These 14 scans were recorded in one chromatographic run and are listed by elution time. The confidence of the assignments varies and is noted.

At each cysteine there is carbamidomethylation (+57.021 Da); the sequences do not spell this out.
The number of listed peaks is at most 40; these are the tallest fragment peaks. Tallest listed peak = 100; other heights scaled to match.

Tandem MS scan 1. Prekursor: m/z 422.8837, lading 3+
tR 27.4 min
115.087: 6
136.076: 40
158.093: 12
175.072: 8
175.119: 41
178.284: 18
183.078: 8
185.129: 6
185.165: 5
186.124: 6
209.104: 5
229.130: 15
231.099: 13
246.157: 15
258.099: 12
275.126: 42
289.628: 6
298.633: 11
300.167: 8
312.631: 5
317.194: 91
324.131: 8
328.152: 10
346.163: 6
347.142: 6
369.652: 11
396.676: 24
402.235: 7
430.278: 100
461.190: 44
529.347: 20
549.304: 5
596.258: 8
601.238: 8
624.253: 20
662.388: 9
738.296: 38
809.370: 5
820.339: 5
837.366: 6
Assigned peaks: {"y1 +R": 175.119, "y2 +A": 246.157, "y3 +A": 317.194, "y4 +L": 430.278, "y5 +V": 529.347, "b2 +HH": 275.126, "b3 +A": 346.163, "b4 +D": 461.190, "b4(2+)": 231.099, "b5 +Y": 624.253, "b5(2+)": 312.631, "b6 +N": 738.296, "b6(2+)": 369.652, "b7 +V": 837.366, "y1-NH3": 158.093, "y2-NH3": 229.130, "y3-NH3": 300.167, "b3-H2O": 328.152, "b7-NH3": 820.339, "a5": 596.258, "a7": 809.370, "int. LA": 185.129, "int. HA": 209.104, "int. HAD": 324.131, "Y immonium": 136.076}
Putative peptide: HHADYNVLAAR
Chance of being right: 99%
Precursor mass error: +2.2 ppm
Bonds covered: 9 of 10

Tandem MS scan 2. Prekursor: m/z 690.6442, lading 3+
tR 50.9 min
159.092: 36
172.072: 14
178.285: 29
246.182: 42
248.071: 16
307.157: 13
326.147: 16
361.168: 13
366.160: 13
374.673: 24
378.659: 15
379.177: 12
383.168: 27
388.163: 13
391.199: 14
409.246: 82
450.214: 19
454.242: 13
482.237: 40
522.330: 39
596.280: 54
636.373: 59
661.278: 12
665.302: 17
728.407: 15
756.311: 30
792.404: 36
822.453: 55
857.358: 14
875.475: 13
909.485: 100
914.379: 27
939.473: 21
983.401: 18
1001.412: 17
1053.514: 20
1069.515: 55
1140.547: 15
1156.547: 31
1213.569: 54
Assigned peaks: {"y2 +VK": 246.182, "y3 +Y": 409.246, "y4 +I": 522.330, "y5 +N": 636.373, "y6 +W": 822.453, "y7 +S": 909.485, "y8 +C": 1069.515, "y9 +S": 1156.547, "y10 +G": 1213.569, "b3 +STH": 326.147, "b4 +G": 383.168, "b5 +V": 482.237, "b6 +N": 596.280, "b7 +C": 756.311, "b7(2+)": 378.659, "b8 +T": 857.358, "b9 +G": 914.379, "b10 +S": 1001.412, "b10-H2O": 983.401, "a5": 454.242, "int. SC": 248.071, "int. SWN": 388.163, "int. NIY": 391.199, "W immonium": 159.092}
Putative peptide: STHGVNCTGSCSWNIYVK
Chance of being right: 99%
Precursor mass error: +0.6 ppm
Bonds covered: 14 of 17

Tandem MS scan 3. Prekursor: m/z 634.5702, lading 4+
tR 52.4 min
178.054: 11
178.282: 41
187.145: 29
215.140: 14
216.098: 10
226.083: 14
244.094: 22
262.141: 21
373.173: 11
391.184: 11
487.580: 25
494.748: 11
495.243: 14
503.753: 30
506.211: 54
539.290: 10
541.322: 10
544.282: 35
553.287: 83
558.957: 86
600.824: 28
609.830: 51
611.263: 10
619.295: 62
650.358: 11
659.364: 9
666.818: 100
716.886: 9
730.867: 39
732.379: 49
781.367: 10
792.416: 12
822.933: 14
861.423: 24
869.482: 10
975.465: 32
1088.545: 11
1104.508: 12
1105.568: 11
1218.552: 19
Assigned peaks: {"y2 +DK": 262.141, "y3 +E": 391.184, "y4 +D": 506.211, "y5 +I": 619.295, "y6 +L": 732.379, "y7 +E": 861.423, "y8 +N": 975.465, "y9 +E": 1104.508, "y10 +N": 1218.552, "b9(2+)": 503.753, "b10 +V": 1105.568, "b10(2+)": 553.287, "b11(2+) +L": 609.830, "b12(2+) +V": 659.364, "b15(3+) +NEN": 558.957, "y3-H2O": 373.173, "b9-H2O(2+)": 494.748, "b9-NH3(2+)": 495.243, "b10-NH3": 1088.545, "b10-H2O(2+)": 544.282, "b11-H2O(2+)": 600.824, "b12-H2O(2+)": 650.358, "int. NE-CO": 216.098, "int. NE-H2O": 226.083, "int. NE": 244.094}
Putative peptide: QVKHPETGEVLVNENELIDEDK
Chance of being right: 99%
Precursor mass error: +0.7 ppm
Bonds covered: 12 of 21

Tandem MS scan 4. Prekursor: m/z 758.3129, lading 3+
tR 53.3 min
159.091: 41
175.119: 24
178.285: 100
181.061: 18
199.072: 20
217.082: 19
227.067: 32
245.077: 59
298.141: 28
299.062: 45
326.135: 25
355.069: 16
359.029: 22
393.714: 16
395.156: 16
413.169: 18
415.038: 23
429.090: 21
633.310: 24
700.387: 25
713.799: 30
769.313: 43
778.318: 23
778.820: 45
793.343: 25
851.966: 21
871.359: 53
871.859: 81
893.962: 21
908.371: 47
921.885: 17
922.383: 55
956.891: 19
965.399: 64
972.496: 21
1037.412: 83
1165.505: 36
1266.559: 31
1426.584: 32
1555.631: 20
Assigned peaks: {"y1 +R": 175.119, "y5": 633.310, "y6 +C": 793.343, "y7 +D": 908.371, "y8 +E": 1037.412, "y9 +K": 1165.505, "y10 +T": 1266.559, "y11 +C": 1426.584, "y11(2+)": 713.799, "y12 +E": 1555.631, "y12(2+)": 778.318, "y13(2+) +W": 871.359, "y14(2+) +T": 921.885, "y15(2+) +S": 965.399, "b2 +ED": 245.077, "y12-H2O(2+)": 769.313, "y15-NH3(2+)": 956.891, "b2-H2O": 227.067, "b3-H2O": 326.135, "b4-H2O": 413.169, "a2": 217.082, "W immonium": 159.091, "y13(2+) iso1": 871.859}
Putative peptide: EDVSTWECTKEDCNGWTR
Chance of being right: 99%
Precursor mass error: +0.3 ppm
Bonds covered: 13 of 17

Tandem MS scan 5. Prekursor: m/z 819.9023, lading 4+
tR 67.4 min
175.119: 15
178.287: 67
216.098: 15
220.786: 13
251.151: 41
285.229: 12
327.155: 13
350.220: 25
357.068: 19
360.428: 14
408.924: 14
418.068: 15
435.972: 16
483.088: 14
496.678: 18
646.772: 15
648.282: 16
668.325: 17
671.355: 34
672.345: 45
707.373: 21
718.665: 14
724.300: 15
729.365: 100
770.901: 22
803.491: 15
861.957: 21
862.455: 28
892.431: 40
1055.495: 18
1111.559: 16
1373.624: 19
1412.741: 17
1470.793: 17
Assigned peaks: {"y1 +R": 175.119, "y6": 672.345, "y7 +G": 729.365, "y8 +Y": 892.431, "y9 +Y": 1055.495, "y12 +GFN": 1373.624, "b2 +IH": 251.151, "b3 +V": 350.220, "b12(2+)": 671.355, "b13 +A": 1412.741, "b14(2+) +Q": 770.901, "b20(2+)": 1111.559, "b16-H2O(2+)": 861.957, "b16-NH3(2+)": 862.455}
Putative peptide: IHVKPTQM[Oxidation]IGGYAQLSYGFNYYGPTGNQR
Chance of being right: 90%
Precursor mass error: -0.6 ppm
Bonds covered: 11 of 28

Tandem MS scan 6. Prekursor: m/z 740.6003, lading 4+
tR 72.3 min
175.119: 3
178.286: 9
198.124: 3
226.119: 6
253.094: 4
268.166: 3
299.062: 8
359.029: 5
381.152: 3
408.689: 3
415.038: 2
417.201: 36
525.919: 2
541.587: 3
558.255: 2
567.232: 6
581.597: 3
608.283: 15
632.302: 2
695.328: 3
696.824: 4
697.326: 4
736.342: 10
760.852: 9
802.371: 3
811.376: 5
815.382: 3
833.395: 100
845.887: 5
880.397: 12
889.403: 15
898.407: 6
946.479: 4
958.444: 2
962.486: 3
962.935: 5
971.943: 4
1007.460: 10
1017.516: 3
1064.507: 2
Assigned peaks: {"y1 +R": 175.119, "y6": 608.283, "y7 +Q": 736.342, "y8 +P": 833.395, "y8(2+)": 417.201, "y9 +I": 946.479, "y10 +A": 1017.516, "b2 +HD": 253.094, "b3 +Q": 381.152, "b4 +W": 567.232, "b5 +K": 695.328, "b8 +PAV": 962.486, "b10(2+) +WD": 632.302, "b11(2+) +E": 696.824, "b12(2+) +Q": 760.852, "b13(2+) +T": 811.376, "b15(2+) +SS": 898.407, "b16(2+) +F": 971.943, "b17(2+) +A": 1007.460, "y8-H2O": 815.382, "y8-NH3(2+)": 408.689, "b13-H2O(2+)": 802.371, "b14-H2O(2+)": 845.887, "b15-H2O(2+)": 889.403, "b16-H2O(2+)": 962.935, "int. PQ-CO": 198.124, "int. PQ": 226.119, "int. PAV": 268.166, "b11(2+) iso1": 697.326}
Putative peptide: HDQWKPAVWDEQTSSFAIPQGTMGSR
Chance of being right: 99%
Precursor mass error: +0.1 ppm
Bonds covered: 16 of 25

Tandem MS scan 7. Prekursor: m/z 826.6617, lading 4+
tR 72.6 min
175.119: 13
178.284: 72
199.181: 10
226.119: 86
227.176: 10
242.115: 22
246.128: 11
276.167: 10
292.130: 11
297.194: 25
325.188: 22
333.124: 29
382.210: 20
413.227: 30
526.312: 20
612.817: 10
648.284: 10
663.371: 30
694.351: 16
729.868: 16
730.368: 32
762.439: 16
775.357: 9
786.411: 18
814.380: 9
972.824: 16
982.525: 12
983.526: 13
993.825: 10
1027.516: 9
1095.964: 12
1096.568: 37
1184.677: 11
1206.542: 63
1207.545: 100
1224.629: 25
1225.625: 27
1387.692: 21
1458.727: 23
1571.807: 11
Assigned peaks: {"y1 +R": 175.119, "y2 +T": 276.167, "y3 +H": 413.227, "y4 +L": 526.312, "y5 +H": 663.371, "y6 +V": 762.439, "y8 +GY": 982.525, "y9 +N": 1096.568, "y10 +Q": 1224.629, "y10(2+)": 612.817, "y11 +Y": 1387.692, "y11(2+)": 694.351, "y12 +A": 1458.727, "y12(2+)": 729.868, "y13 +L": 1571.807, "y13(2+)": 786.411, "b3 +PGA": 226.119, "b4 +V": 325.188, "b5 +G": 382.210, "a4": 297.194, "int. LL-CO": 199.181, "int. LL": 227.176, "int. YQ": 292.130, "y12(2+) iso1": 730.368, "y8 iso1": 983.526, "y10 iso1": 1225.625}
Putative peptide: PGAVGEGMIFKDTDEALLAYQNGYVHLHTR isolated at M+1
Chance of being right: 80%

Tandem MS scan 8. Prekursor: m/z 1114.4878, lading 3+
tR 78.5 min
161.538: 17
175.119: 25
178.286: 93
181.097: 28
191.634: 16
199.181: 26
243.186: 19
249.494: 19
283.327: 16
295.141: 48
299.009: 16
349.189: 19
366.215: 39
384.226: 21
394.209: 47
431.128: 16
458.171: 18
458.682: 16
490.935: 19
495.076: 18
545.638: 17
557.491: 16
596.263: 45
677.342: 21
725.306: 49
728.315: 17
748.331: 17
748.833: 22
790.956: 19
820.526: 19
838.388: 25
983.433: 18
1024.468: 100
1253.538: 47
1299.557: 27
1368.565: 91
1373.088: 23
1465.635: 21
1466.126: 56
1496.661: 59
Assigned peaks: {"y1 +R": 175.119, "y4 +CFN": 596.263, "y5 +E": 725.306, "y6 +I": 838.388, "y7 +W": 1024.468, "y9 +ND": 1253.538, "y10 +D": 1368.565, "y11 +K": 1496.661, "y11(2+)": 748.833, "y23(2+)": 1465.635, "b4-H2O": 295.141, "b5-H2O": 394.209, "y23(2+) iso1": 1466.126}
Putative peptide: GGPTVWMNKDDAEDTDIKDNDWIECFNR
Chance of being right: 90%
Precursor mass error: +0.4 ppm
Bonds covered: 9 of 27

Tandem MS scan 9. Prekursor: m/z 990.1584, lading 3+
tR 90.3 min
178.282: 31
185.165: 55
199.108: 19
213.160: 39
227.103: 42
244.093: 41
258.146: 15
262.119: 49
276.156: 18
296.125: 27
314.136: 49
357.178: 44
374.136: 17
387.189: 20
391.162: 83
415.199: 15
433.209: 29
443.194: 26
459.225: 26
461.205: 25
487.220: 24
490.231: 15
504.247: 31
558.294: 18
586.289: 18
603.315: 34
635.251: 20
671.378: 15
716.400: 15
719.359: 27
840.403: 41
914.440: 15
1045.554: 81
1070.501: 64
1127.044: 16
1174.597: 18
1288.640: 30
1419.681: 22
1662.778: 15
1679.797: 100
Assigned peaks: {"y2 +EK": 276.156, "y6": 719.359, "y9 +PTK": 1045.554, "y10 +E": 1174.597, "y11 +N": 1288.640, "y12 +M": 1419.681, "y14 +PY": 1679.797, "y14(2+)": 840.403, "y18(2+)": 1070.501, "y19(2+) +L": 1127.044, "b2 +LV": 213.160, "b5 +FNE": 603.315, "b6 +I": 716.400, "y2-H2O": 258.146, "y3-H2O": 387.189, "y14-NH3": 1662.778, "b5-NH3": 586.289, "a2": 185.165, "int. PT": 199.108, "int. PE": 227.103, "int. NE": 244.093, "int. FN": 262.119, "int. PES-H2O": 296.125, "int. PES": 314.136, "int. NEI": 357.178, "int. FNE": 391.162, "int. PESF": 461.205, "int. VFNE": 490.231, "int. FNEI": 504.247, "int. PYMNE": 635.251}
Putative peptide: LVFNEILPESFPYMNEPTKSNIEEK
Chance of being right: 90%
Precursor mass error: -1.4 ppm
Bonds covered: 11 of 24

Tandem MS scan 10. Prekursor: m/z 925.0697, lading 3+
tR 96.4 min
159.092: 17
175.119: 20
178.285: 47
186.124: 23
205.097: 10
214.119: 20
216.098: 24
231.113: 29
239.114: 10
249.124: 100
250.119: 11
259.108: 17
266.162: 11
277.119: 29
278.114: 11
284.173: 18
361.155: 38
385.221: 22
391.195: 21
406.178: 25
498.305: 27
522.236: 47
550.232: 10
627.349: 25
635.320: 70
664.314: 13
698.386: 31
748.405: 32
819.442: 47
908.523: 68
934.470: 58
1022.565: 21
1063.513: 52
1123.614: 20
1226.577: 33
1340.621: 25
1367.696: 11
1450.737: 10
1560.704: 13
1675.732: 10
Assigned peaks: {"y1 +R": 175.119, "y3 +SE": 391.195, "y4 +M": 522.236, "y5 +I": 635.320, "y6 +I": 748.405, "y7 +A": 819.442, "y8 +D": 934.470, "y9 +E": 1063.513, "y10 +Y": 1226.577, "y11 +N": 1340.621, "y13 +GY": 1560.704, "y14 +D": 1675.732, "b2 +NV": 214.119, "b3 +M[Oxidation]": 361.155, "b6 +VGF": 664.314, "a2": 186.124, "int. GF": 205.097, "int. YN-CO": 250.119, "int. YN": 278.114, "W immonium": 159.092}
Putative peptide: NVM[Oxidation]VGFM[Oxidation]TWDGYNYEDAIIMSER
Chance of being right: 98%
Precursor mass error: +0.1 ppm
Bonds covered: 15 of 22

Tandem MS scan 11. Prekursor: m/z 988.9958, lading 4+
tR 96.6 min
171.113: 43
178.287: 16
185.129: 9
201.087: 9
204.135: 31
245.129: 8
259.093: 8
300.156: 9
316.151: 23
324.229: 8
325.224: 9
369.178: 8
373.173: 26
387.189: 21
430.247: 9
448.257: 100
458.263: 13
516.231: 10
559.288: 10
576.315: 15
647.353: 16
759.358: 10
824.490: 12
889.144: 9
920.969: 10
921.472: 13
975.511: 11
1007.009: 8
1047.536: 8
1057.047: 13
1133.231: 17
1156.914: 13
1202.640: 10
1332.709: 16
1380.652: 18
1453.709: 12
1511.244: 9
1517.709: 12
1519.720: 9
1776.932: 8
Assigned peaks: {"y2 +GK": 204.135, "y4 +PF": 448.257, "y5 +Q": 576.315, "y6 +A": 647.353, "y12": 1380.652, "y13 +H": 1517.709, "y13(2+)": 759.358, "y16(2+) +PLL": 920.969, "y18(2+) +AT": 1007.009, "y24(2+)": 1332.709, "y26(3+) +ME": 975.511, "b2 +AV": 171.113, "b4 +SD": 373.173, "y4-H2O": 430.247, "y5-NH3": 559.288, "y13-CH4SO": 1453.709, "y16-CH4SO": 1776.932, "y19-H2O(2+)": 1047.536, "int. LA": 185.129, "int. AE": 201.087, "int. PF": 245.129, "int. EE": 259.093, "int. DLA": 300.156, "int. SDL": 316.151, "int. PLL": 324.229, "int. PVK": 325.224, "int. SDLA": 387.189, "y16(2+) iso1": 921.472}
Putative peptide: AVSDLAEEVDMEPVKEVVATPLLHDTM[Oxidation]QELAQPFGK
Chance of being right: 90%
Precursor mass error: +1.4 ppm
Bonds covered: 12 of 35

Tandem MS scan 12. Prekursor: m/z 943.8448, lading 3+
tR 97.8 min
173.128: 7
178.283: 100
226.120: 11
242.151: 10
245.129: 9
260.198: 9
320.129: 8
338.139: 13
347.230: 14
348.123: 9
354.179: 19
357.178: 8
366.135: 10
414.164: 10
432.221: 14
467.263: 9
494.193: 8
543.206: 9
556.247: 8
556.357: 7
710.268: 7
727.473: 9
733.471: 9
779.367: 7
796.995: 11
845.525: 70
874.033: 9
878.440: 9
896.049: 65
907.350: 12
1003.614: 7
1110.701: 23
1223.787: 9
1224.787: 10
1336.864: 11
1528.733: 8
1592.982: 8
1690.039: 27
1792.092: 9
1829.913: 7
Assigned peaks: {"y2 +IK": 260.198, "y3 +S": 347.230, "y7": 727.473, "y10 +NIR": 1110.701, "y11 +I": 1223.787, "y12 +L": 1336.864, "y14 +QQ": 1592.982, "y14(2+)": 796.995, "y15 +P": 1690.039, "y15(2+)": 845.525, "y16(2+) +T": 896.049, "int. PQ": 226.120, "int. QL": 242.151, "int. PQQ": 354.179, "int. PQQL": 467.263, "y11 iso1": 1224.787}
Putative peptide: MSFQDTESITPQQLINIRPVIASIK
Chance of being right: 90%
Precursor mass error: +0.7 ppm
Bonds covered: 9 of 24

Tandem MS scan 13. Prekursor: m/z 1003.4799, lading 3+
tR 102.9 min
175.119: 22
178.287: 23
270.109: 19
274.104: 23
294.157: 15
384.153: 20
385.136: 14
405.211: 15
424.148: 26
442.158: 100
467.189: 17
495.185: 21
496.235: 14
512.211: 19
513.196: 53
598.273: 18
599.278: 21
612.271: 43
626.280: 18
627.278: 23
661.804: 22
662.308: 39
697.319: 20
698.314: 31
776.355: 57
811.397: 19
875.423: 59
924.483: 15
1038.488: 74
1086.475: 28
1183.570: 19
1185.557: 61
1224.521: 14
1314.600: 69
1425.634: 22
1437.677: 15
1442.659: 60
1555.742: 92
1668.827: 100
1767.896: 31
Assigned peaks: {"y1 +R": 175.119, "y3 +TE": 405.211, "y5 +QE": 662.308, "y6 +N": 776.355, "y7 +V": 875.423, "y8 +Y": 1038.488, "y9 +F": 1185.557, "y10 +E": 1314.600, "y11 +Q": 1442.659, "y12 +L": 1555.742, "y13 +I": 1668.827, "y14 +V": 1767.896, "y20(2+)": 1183.570, "y11-NH3": 1425.634, "b3-NH3": 270.109, "b4-H2O": 384.153, "b4-NH3": 385.136, "b5-NH3": 442.158, "b6-H2O": 512.211, "b6-NH3": 513.196, "b7-NH3": 626.280, "b8-NH3": 697.319, "b12-H2O": 1086.475, "b13-NH3": 1224.521, "b13-H2O(2+)": 612.271, "b14-H2O(2+)": 661.804, "int. GTD": 274.104, "int. GHV": 294.157}
Putative peptide: QGTDGALAMAMGHVILQEFYVNQETER
Chance of being right: 99%
Precursor mass error: +0.4 ppm
Bonds covered: 13 of 26

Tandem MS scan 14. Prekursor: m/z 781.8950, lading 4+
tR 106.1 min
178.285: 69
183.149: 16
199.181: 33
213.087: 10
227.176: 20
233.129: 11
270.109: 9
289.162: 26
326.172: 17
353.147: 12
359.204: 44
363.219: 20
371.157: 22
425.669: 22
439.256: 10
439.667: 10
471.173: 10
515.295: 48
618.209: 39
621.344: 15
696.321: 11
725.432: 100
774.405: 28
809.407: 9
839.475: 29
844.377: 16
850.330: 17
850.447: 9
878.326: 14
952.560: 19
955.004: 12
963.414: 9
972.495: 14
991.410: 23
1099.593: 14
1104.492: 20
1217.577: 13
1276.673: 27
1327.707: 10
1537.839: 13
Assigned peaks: {"y3 +PSR": 359.204, "y5 +GV": 515.295, "y7 +PL": 725.432, "y7(2+)": 363.219, "y8 +N": 839.475, "y9 +L": 952.560, "y10 +M[Oxidation]": 1099.593, "y12 +DI": 1327.707, "y14 +PI": 1537.839, "b2 +IL": 227.176, "b7": 844.377, "b9 +PY": 1104.492, "b10 +L": 1217.577, "a2": 199.181, "int. PD": 213.087, "int. PDG": 270.109, "int. LPD": 326.172, "int. PDGT": 371.157, "int. PIDI": 439.256, "int. PEED": 471.173, "int. PEEDM[Oxidation]": 618.209}
Putative peptide: ILPEEDM[Oxidation]PYLPDGTPIDIM[Oxidation]LNPLGVPSR
Chance of being right: 90%
Precursor mass error: +0.0 ppm
Bonds covered: 12 of 27

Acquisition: Sulfo-SDA photo-crosslinking, SDS-PAGE band excision, in-gel digestion, StageTip desalting; 10% injected directly, 90% SEC-fractionated (Superdex Peptide); C18 nanoLC, Orbitrap Fusion Lumos DDA, HCD, charge 3-7+. Enzymatic digestion was performed using trypsin. Spectra from Orbitrap Fusion Lumos.